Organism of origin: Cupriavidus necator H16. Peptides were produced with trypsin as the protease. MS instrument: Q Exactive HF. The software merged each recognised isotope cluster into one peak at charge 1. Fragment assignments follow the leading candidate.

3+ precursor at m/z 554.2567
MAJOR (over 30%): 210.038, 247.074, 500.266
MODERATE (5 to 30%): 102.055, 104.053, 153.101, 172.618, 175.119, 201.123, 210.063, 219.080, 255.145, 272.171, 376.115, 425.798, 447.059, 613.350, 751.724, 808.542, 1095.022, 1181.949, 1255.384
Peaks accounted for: 175.119 y1 +R | 272.171 y2 +P | 500.266 y4 +PM | 613.350 y5 +L | 247.074 b2 +MD | 376.115 b3 +E | 255.145 y2-17 | 219.080 a2 | 201.123 int(LS) | 102.055 immonium E | 104.053 immonium M
Candidate peptides:
#1 MDEIEDLSDLPMPR, 90%
Molecular formula: C69H113N17O26S2
Theoretical neutral mass: 1659.7484 Da
Mass error: -0.1 ppm
Bonds covered: 6 of 13
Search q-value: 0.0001
Protein's organism: Cupriavidus necator
Neutral mass: 1659.748 Da
Stretches of unproven order: M1-D2, I4-D9, P11-M12